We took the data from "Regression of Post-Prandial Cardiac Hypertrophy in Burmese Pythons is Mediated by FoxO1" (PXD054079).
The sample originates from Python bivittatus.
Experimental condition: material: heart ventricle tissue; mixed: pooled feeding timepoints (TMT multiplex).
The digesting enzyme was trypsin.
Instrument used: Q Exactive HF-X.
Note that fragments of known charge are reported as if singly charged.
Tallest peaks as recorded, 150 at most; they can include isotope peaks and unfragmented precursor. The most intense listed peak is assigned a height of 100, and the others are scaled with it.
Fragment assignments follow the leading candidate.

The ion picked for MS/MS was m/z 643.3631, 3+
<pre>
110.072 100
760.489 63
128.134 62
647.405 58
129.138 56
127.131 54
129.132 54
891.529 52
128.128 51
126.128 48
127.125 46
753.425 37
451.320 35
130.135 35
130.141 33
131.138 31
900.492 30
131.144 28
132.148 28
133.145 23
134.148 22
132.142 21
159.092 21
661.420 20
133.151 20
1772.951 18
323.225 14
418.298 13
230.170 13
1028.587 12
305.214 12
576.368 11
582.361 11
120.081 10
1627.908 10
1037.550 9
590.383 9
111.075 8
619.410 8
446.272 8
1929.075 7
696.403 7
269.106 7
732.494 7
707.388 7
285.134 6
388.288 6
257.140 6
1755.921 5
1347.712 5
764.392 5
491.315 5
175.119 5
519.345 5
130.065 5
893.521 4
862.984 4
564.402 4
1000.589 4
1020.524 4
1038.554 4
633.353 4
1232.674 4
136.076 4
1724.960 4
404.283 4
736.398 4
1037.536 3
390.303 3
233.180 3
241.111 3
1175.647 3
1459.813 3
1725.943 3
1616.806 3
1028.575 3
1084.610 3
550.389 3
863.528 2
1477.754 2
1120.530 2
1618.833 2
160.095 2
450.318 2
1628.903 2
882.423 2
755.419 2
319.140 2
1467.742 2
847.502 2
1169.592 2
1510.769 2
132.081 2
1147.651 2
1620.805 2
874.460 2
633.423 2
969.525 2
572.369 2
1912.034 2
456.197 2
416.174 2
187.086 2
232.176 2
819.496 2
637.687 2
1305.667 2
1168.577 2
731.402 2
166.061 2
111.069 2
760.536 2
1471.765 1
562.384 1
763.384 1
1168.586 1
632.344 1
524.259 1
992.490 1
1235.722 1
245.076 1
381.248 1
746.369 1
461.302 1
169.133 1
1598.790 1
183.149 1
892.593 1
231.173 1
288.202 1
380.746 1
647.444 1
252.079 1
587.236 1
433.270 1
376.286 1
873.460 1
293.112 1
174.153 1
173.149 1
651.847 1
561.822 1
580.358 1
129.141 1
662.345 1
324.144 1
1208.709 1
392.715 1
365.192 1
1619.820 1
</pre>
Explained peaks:
  451.320 y1 +K(+304.21)
  582.361 y2 +M
  696.403 y3 +N
  753.425 y4 +G
  900.492 y5 +F
  1037.550 y6 +H
  1168.586 y7 +M
  1510.769 y11
  418.298 b1 +(+304.21)-L
  519.345 b2 +T
  576.368 b3 +G
  647.405 b4 +A
  760.489 b5 +I
  891.529 b6 +M
  1028.587 b7 +H
  1175.647 b8 +F
  1232.674 b9 +G
  1477.754 b11 +NM
  736.398 y4-NH3
  1020.524 y6-NH3
  390.303 a1
  619.410 a4
  732.494 a5
  863.528 a6
  1000.589 a7
  637.687 parent-NH3(3+)
  241.111 internal MH-CO
  257.140 internal HF-CO
  269.106 internal MH
  285.134 internal HF
  319.140 internal FGN
  416.174 internal MHF
  456.197 internal HFGN
  110.072 imm(H)
  120.081 imm(F)
  305.214 cleaved tag
  126.128 reporter ion
  127.125 reporter ion
  127.131 reporter ion
  128.128 reporter ion
  128.134 reporter ion
  129.132 reporter ion
  129.138 reporter ion
  129.141 reporter ion
  130.135 reporter ion
  130.141 reporter ion
  131.138 reporter ion
  131.144 reporter ion
  132.142 reporter ion
  132.148 reporter ion
  133.145 reporter ion
  133.151 reporter ion
  134.148 reporter ion
  111.075 imm(H) isotope
  1038.554 y6 isotope
  1169.592 y7 isotope
Peptide: (+304.21)-LTGAIMHFGNMK(+304.21) (confidence 99%)
Formula: C74[13C]14H144N18[15N]4O21S2; Error: +0.3 ppm; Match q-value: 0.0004; Precursor neutral mass: 1927.067 Da; Residues the ladder does not order: none